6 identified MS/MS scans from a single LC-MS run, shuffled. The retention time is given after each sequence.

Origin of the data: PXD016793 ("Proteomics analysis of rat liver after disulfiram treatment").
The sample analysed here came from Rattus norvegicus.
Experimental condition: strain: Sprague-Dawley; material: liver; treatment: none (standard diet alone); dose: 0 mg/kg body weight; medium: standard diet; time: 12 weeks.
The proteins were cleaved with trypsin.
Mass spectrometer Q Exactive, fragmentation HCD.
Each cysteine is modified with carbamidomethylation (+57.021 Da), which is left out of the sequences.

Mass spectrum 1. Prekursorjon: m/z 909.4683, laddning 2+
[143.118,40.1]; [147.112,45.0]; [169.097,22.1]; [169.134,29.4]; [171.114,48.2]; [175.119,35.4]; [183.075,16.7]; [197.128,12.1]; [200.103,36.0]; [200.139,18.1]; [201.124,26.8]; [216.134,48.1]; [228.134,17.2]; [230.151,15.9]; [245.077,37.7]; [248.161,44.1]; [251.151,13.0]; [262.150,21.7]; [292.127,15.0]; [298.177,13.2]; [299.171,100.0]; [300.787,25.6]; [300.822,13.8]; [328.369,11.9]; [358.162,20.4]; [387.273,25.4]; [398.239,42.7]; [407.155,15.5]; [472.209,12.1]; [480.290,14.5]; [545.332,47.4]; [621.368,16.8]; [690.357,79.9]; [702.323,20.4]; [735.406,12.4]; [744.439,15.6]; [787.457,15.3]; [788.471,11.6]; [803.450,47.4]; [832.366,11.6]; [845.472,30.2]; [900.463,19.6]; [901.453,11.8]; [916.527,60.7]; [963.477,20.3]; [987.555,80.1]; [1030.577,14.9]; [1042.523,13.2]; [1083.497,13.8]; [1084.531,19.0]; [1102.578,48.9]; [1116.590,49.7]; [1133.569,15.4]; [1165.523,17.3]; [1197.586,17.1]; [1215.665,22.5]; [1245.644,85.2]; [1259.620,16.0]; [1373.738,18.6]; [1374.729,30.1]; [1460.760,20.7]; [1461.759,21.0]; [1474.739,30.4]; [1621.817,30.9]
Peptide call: EDISKEEALLGMDLVR
Confidence: 99%
Alternatives: none close
Assignments:
[143.118,40.1] ?; [147.112,45.0] ?; [169.097,22.1] ?; [169.134,29.4] ?; [171.114,48.2] ?; [175.119,35.4] y1; [183.075,16.7] ?; [197.128,12.1] ?; [200.103,36.0] ?; [200.139,18.1] ?; [201.124,26.8] ?; [216.134,48.1] ?; [228.134,17.2] ?; [230.151,15.9] ?; [245.077,37.7] b2; [248.161,44.1] ?; [251.151,13.0] ?; [262.150,21.7] ?; [292.127,15.0] ?; [298.177,13.2] ?; [299.171,100.0] ?; [300.787,25.6] ?; [300.822,13.8] ?; [328.369,11.9] ?; [358.162,20.4] b3; [387.273,25.4] y3; [398.239,42.7] ?; [407.155,15.5] ?; [472.209,12.1] ?; [480.290,14.5] ?; [545.332,47.4] ?; [621.368,16.8] ?; [690.357,79.9] y6; [702.323,20.4] b6; [735.406,12.4] ?; [744.439,15.6] ?; [787.457,15.3] ?; [788.471,11.6] ?; [803.450,47.4] y7; [832.366,11.6] ?; [845.472,30.2] ?; [900.463,19.6] parent-H2O++; [901.453,11.8] ?; [916.527,60.7] y8; [963.477,20.3] ?; [987.555,80.1] y9; [1030.577,14.9] ?; [1042.523,13.2] ?; [1083.497,13.8] ?; [1084.531,19.0] ?; [1102.578,48.9] ?; [1116.590,49.7] y10; [1133.569,15.4] ?; [1165.523,17.3] ?; [1197.586,17.1] ?; [1215.665,22.5] ?; [1245.644,85.2] y11; [1259.620,16.0] ?; [1373.738,18.6] y12; [1374.729,30.1] ?; [1460.760,20.7] y13; [1461.759,21.0] y13 13C; [1474.739,30.4] ?; [1621.817,30.9] ?
Eluted at 119.9 min

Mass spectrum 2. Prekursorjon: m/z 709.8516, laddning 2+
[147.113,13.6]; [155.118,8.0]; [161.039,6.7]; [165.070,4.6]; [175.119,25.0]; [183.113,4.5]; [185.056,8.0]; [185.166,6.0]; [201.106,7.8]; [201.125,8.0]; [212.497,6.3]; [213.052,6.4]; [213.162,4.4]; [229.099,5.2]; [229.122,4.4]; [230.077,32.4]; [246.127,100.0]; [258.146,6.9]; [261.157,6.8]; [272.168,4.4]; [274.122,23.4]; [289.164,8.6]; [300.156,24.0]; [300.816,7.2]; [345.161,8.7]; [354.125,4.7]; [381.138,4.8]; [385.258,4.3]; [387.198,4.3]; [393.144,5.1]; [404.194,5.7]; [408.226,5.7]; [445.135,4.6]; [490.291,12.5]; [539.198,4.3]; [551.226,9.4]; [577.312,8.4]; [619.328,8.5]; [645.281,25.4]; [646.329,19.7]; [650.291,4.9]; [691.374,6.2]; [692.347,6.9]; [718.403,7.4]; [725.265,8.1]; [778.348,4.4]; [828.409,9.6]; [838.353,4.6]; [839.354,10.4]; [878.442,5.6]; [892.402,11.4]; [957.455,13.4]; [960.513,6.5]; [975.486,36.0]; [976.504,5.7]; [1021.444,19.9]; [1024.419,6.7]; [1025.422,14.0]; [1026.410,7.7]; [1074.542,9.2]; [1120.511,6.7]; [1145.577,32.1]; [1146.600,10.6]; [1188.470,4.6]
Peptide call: CIANNQVETLEK
Confidence: 99%
Alternatives: none close
Assignments:
[147.113,13.6] y1; [155.118,8.0] ?; [161.039,6.7] ?; [165.070,4.6] ?; [175.119,25.0] ?; [183.113,4.5] ?; [185.056,8.0] ?; [185.166,6.0] ?; [201.106,7.8] ?; [201.125,8.0] ?; [212.497,6.3] ?; [213.052,6.4] ?; [213.162,4.4] ?; [229.099,5.2] ?; [229.122,4.4] ?; [230.077,32.4] ?; [246.127,100.0] a2; [258.146,6.9] y2-H2O; [261.157,6.8] ?; [272.168,4.4] ?; [274.122,23.4] b2; [289.164,8.6] ?; [300.156,24.0] ?; [300.816,7.2] ?; [345.161,8.7] b3; [354.125,4.7] ?; [381.138,4.8] ?; [385.258,4.3] ?; [387.198,4.3] ?; [393.144,5.1] ?; [404.194,5.7] ?; [408.226,5.7] ?; [445.135,4.6] ?; [490.291,12.5] y4; [539.198,4.3] ?; [551.226,9.4] ?; [577.312,8.4] ?; [619.328,8.5] y5; [645.281,25.4] ?; [646.329,19.7] ?; [650.291,4.9] ?; [691.374,6.2] ?; [692.347,6.9] ?; [718.403,7.4] y6; [725.265,8.1] ?; [778.348,4.4] ?; [828.409,9.6] ?; [838.353,4.6] ?; [839.354,10.4] ?; [878.442,5.6] ?; [892.402,11.4] ?; [957.455,13.4] ?; [960.513,6.5] y8; [975.486,36.0] ?; [976.504,5.7] ?; [1021.444,19.9] ?; [1024.419,6.7] ?; [1025.422,14.0] ?; [1026.410,7.7] ?; [1074.542,9.2] y9; [1120.511,6.7] ?; [1145.577,32.1] y10; [1146.600,10.6] ?; [1188.470,4.6] ?
Looks chimeric with: ADIVENQVM(+15.99)DNR (2+), giving y1 175.119 | y2 289.164 | b3 300.156 | y4 551.226 | y5 650.291 | y6 778.348 | y7 892.402 | y8 1021.444 | y9 1120.511
Eluted at 60.9 min

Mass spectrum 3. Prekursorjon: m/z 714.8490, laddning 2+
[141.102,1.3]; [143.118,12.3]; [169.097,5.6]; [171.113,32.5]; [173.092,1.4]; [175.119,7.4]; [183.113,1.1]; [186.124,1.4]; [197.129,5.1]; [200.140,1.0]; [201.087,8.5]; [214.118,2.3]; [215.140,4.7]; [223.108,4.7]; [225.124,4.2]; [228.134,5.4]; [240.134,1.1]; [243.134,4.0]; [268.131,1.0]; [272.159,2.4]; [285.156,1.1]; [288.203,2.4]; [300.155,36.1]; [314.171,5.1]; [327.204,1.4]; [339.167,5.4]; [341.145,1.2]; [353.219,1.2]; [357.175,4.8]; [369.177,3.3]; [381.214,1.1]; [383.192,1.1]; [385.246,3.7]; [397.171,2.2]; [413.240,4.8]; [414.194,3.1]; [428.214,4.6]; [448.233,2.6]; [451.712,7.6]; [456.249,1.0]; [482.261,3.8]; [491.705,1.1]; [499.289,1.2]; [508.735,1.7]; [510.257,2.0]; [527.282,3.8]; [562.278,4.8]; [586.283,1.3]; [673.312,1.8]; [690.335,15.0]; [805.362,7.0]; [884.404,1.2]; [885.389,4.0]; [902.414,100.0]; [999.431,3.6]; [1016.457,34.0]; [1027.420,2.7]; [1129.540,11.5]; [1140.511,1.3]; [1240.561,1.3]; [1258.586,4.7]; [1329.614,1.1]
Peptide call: VAELNPDQNCIR
Confidence: 99%
Alternatives: none close
Assignments:
[141.102,1.3] ?; [143.118,12.3] a2; [169.097,5.6] ?; [171.113,32.5] b2; [173.092,1.4] internal AE-CO; [175.119,7.4] y1; [183.113,1.1] ?; [186.124,1.4] ?; [197.129,5.1] ?; [200.140,1.0] internal LN-CO; [201.087,8.5] internal AE; [214.118,2.3] ?; [215.140,4.7] internal EL-CO; [223.108,4.7] ?; [225.124,4.2] internal EL-H2O; [228.134,5.4] internal LN; [240.134,1.1] ?; [243.134,4.0] internal EL; [268.131,1.0] ?; [272.159,2.4] a3; [285.156,1.1] ?; [288.203,2.4] y2; [300.155,36.1] b3; [314.171,5.1] internal AEL; [327.204,1.4] ?; [339.167,5.4] internal ELN-H2O; [341.145,1.2] internal PDQ; [353.219,1.2] ?; [357.175,4.8] internal ELN; [369.177,3.3] ?; [381.214,1.1] ?; [383.192,1.1] ?; [385.246,3.7] a4; [397.171,2.2] ?; [413.240,4.8] b4; [414.194,3.1] ?; [428.214,4.6] internal AELN; [448.233,2.6] y3; [451.712,7.6] y7++; [456.249,1.0] ?; [482.261,3.8] ?; [491.705,1.1] ?; [499.289,1.2] a5; [508.735,1.7] y8++; [510.257,2.0] b5-NH3; [527.282,3.8] b5; [562.278,4.8] y4; [586.283,1.3] ?; [673.312,1.8] y5-NH3; [690.335,15.0] y5; [805.362,7.0] y6; [884.404,1.2] y7-H2O; [885.389,4.0] y7-NH3; [902.414,100.0] y7; [999.431,3.6] y8-NH3; [1016.457,34.0] y8; [1027.420,2.7] ?; [1129.540,11.5] y9; [1140.511,1.3] ?; [1240.561,1.3] ?; [1258.586,4.7] y10; [1329.614,1.1] y11
Eluted at 62.1 min

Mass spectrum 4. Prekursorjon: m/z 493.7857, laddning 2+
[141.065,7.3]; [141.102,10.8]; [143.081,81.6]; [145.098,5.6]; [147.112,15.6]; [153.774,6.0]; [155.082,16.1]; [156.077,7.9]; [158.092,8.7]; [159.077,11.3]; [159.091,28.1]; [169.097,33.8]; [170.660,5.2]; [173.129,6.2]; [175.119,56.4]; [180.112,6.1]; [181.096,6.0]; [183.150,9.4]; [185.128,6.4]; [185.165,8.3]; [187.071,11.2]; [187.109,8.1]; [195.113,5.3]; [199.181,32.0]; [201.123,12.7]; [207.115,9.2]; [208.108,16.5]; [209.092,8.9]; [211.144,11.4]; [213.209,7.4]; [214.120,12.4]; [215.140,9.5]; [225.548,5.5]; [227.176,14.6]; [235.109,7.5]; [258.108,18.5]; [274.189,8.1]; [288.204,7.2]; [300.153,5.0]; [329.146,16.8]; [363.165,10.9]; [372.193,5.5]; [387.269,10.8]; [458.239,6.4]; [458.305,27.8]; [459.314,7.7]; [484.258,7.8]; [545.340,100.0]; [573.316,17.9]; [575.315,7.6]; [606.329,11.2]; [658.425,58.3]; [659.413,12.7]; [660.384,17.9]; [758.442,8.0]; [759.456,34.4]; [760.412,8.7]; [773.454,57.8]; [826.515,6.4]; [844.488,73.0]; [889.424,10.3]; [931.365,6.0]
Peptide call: AAADLSALVR
Confidence: 99%
Alternatives: none close
Assignments:
[141.065,7.3] internal SA-H2O; [141.102,10.8] ?; [143.081,81.6] b2; [145.098,5.6] ?; [147.112,15.6] ?; [153.774,6.0] ?; [155.082,16.1] ?; [156.077,7.9] ?; [158.092,8.7] y1-NH3; [159.077,11.3] internal SA; [159.091,28.1] ?; [169.097,33.8] ?; [170.660,5.2] ?; [173.129,6.2] internal LS-CO; [175.119,56.4] y1; [180.112,6.1] ?; [181.096,6.0] ?; [183.150,9.4] ?; [185.128,6.4] internal AL; [185.165,8.3] ?; [187.071,11.2] internal AD; [187.109,8.1] ?; [195.113,5.3] ?; [199.181,32.0] ?; [201.123,12.7] internal LS; [207.115,9.2] ?; [208.108,16.5] ?; [209.092,8.9] ?; [211.144,11.4] ?; [213.209,7.4] ?; [214.120,12.4] b3; [215.140,9.5] ?; [225.548,5.5] ?; [227.176,14.6] ?; [235.109,7.5] ?; [258.108,18.5] internal AAD; [274.189,8.1] y2; [288.204,7.2] ?; [300.153,5.0] internal ADL; [329.146,16.8] b4; [363.165,10.9] ?; [372.193,5.5] ?; [387.269,10.8] y3; [458.239,6.4] ?; [458.305,27.8] y4; [459.314,7.7] ?; [484.258,7.8] ?; [545.340,100.0] y5; [573.316,17.9] ?; [575.315,7.6] ?; [606.329,11.2] ?; [658.425,58.3] y6; [659.413,12.7] ?; [660.384,17.9] ?; [758.442,8.0] ?; [759.456,34.4] ?; [760.412,8.7] ?; [773.454,57.8] y7; [826.515,6.4] ?; [844.488,73.0] y8; [889.424,10.3] ?; [931.365,6.0] ?
Eluted at 86.8 min

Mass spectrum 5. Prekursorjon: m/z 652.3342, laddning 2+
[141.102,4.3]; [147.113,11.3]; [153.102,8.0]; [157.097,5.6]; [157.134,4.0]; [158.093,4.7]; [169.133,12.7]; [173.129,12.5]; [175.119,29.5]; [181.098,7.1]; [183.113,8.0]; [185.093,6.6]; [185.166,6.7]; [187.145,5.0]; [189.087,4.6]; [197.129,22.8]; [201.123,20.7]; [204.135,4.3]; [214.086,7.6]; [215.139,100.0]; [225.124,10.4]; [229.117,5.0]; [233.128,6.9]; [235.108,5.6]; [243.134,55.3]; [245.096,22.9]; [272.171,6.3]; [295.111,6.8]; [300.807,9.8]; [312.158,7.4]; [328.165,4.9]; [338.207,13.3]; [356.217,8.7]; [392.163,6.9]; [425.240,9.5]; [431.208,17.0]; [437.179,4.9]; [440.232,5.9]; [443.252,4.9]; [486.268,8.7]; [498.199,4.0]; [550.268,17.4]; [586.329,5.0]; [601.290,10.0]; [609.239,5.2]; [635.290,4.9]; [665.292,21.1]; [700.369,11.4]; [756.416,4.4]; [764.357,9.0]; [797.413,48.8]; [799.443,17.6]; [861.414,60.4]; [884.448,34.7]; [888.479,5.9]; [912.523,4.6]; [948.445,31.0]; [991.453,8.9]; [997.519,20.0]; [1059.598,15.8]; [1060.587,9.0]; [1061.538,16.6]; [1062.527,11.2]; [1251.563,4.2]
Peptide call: EILSPVDIM(+15.99)DR
Confidence: 99%
Alternatives: none close
Assignments:
[141.102,4.3] ?; [147.113,11.3] ?; [153.102,8.0] ?; [157.097,5.6] internal SP-CO; [157.134,4.0] ?; [158.093,4.7] y1-NH3; [169.133,12.7] internal PV-CO; [173.129,12.5] internal LS-CO; [175.119,29.5] y1; [181.098,7.1] ?; [183.113,8.0] internal LS-H2O; [185.093,6.6] internal SP; [185.166,6.7] ?; [187.145,5.0] ?; [189.087,4.6] ?; [197.129,22.8] internal PV; [201.123,20.7] internal LS; [204.135,4.3] ?; [214.086,7.6] ?; [215.139,100.0] a2; [225.124,10.4] b2-H2O; [229.117,5.0] internal DI; [233.128,6.9] ?; [235.108,5.6] ?; [243.134,55.3] b2; [245.096,22.9] ?; [272.171,6.3] ?; [295.111,6.8] ?; [300.807,9.8] ?; [312.158,7.4] internal PVD; [328.165,4.9] ?; [338.207,13.3] b3-H2O; [356.217,8.7] b3; [392.163,6.9] ?; [425.240,9.5] b4-H2O; [431.208,17.0] y7++; [437.179,4.9] y3; [440.232,5.9] ?; [443.252,4.9] b4; [486.268,8.7] y4-CH4SO; [498.199,4.0] ?; [550.268,17.4] y4; [586.329,5.0] ?; [601.290,10.0] y5-CH4SO; [609.239,5.2] ?; [635.290,4.9] ?; [665.292,21.1] y5; [700.369,11.4] ?; [756.416,4.4] ?; [764.357,9.0] y6; [797.413,48.8] y7-CH4SO; [799.443,17.6] ?; [861.414,60.4] y7; [884.448,34.7] y8-CH4SO; [888.479,5.9] ?; [912.523,4.6] ?; [948.445,31.0] y8; [991.453,8.9] ?; [997.519,20.0] ?; [1059.598,15.8] ?; [1060.587,9.0] ?; [1061.538,16.6] y9; [1062.527,11.2] ?; [1251.563,4.2] ?
Eluted at 93.8 min

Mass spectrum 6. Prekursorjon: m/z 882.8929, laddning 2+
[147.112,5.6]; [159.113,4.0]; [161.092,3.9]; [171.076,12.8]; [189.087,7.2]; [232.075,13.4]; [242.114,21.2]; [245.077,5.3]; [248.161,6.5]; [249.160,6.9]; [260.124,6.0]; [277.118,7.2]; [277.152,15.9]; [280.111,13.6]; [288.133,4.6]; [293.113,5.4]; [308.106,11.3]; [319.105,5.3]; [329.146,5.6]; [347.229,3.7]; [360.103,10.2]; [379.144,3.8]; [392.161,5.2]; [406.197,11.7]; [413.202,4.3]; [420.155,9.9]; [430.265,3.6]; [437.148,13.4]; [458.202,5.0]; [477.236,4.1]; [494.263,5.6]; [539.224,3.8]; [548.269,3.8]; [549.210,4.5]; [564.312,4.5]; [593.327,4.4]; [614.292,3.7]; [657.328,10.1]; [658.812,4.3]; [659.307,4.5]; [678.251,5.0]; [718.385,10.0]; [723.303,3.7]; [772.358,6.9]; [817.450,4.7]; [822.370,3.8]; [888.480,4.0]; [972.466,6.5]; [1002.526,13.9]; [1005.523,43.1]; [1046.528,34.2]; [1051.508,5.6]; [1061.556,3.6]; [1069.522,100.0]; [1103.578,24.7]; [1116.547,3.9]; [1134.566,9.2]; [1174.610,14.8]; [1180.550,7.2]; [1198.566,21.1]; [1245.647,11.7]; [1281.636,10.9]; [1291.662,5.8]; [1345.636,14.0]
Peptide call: TSACFEPSLDYM(+15.99)VTK
Confidence: 99%
Alternatives: none close
Assignments:
[147.112,5.6] y1; [159.113,4.0] ?; [161.092,3.9] a2; [171.076,12.8] b2-H2O; [189.087,7.2] b2; [232.075,13.4] internal AC; [242.114,21.2] b3-H2O; [245.077,5.3] ?; [248.161,6.5] y2; [249.160,6.9] ?; [260.124,6.0] b3; [277.118,7.2] internal FE; [277.152,15.9] ?; [280.111,13.6] internal CF-CO; [288.133,4.6] ?; [293.113,5.4] ?; [308.106,11.3] internal CF; [319.105,5.3] internal SAC; [329.146,5.6] ?; [347.229,3.7] y3; [360.103,10.2] ?; [379.144,3.8] internal ACF; [392.161,5.2] a4; [406.197,11.7] ?; [413.202,4.3] internal PSLD; [420.155,9.9] b4; [430.265,3.6] y4-CH4SO; [437.148,13.4] internal CFE; [458.202,5.0] ?; [477.236,4.1] y4-NH3; [494.263,5.6] y4; [539.224,3.8] ?; [548.269,3.8] ?; [549.210,4.5] b5-H2O; [564.312,4.5] ?; [593.327,4.4] y5-CH4SO; [614.292,3.7] ?; [657.328,10.1] y5; [658.812,4.3] ?; [659.307,4.5] ?; [678.251,5.0] b6-H2O; [718.385,10.0] ?; [723.303,3.7] internal PSLDYM(+15.99); [772.358,6.9] y6; [817.450,4.7] ?; [822.370,3.8] ?; [888.480,4.0] ?; [972.466,6.5] y8; [1002.526,13.9] ?; [1005.523,43.1] y9-CH4SO; [1046.528,34.2] ?; [1051.508,5.6] y9-H2O; [1061.556,3.6] ?; [1069.522,100.0] y9; [1103.578,24.7] ?; [1116.547,3.9] ?; [1134.566,9.2] y10-CH4SO; [1174.610,14.8] ?; [1180.550,7.2] y10-H2O; [1198.566,21.1] y10; [1245.647,11.7] ?; [1281.636,10.9] y11-CH4SO; [1291.662,5.8] ?; [1345.636,14.0] y11
Looks chimeric with: IYELAAGGTAVGTGLNTR (2+), giving b2 277.152 | b3 406.197 | y7 718.385 | y8 817.450 | b12 1103.578 | y13 1174.610 | y14 1245.647
Eluted at 94.9 min